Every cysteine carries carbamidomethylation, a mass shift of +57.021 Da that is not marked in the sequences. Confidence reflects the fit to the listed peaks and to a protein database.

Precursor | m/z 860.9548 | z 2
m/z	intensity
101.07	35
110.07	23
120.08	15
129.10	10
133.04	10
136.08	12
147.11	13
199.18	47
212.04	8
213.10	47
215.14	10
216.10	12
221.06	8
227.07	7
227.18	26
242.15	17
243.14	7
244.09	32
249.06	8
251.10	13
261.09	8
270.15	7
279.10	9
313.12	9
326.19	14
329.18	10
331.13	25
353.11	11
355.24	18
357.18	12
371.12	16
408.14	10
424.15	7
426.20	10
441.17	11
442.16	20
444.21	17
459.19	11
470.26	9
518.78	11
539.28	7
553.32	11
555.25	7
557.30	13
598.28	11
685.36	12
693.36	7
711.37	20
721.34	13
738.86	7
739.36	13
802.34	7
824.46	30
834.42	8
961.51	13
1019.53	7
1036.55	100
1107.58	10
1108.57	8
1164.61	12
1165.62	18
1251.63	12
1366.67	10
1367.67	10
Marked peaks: 213.10 y2 +HG, 326.19 y3 +I, 553.32 y5 +NI, 824.46 y8 +GTL, 1036.55 y10 +PD, 518.78 y10^2, 1107.58 y11 +A, 1164.61 y12 +G, 1251.63 y13 +S, 1366.67 y14 +D, 227.18 b2 +LL, 355.24 b3 +Q, 470.26 b4 +D, 557.30 b5 +S, 685.36 b7 +GA, 1019.53 y10-NH3, 738.86 y15-H2O^2, 739.36 y15-NH3^2, 539.28 b5-H2O, 199.18 a2, 215.14 TL internal, 216.10 SGA internal, 242.15 LQ internal, 244.09 QD internal, 313.12 QDS-H2O internal, 329.18 TLN internal, 331.13 QDS internal, 357.18 LQD internal, 444.21 LQDS internal, 598.28 PDGTLN internal, 101.07 immonium Q, 110.07 immonium H, 1367.67 y14 iso1
Suggested sequence: LLQDSGAPDGTLNIIHG
Confidence: 0.99
Modifications: none
Molecular formula: C74H121N21O26
Precursor error: +9.2 ppm
Share of listed intensity explained: 66%
Protein's organism: Homo sapiens
Stretches of unproven order: P8-D9, G10-L12, N13-I14, H16-G17

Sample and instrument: Sample origin: Homo sapiens. Experimental condition: method: Q Exactive, LC-MS/MS. The peptide ions were fragmented by HCD.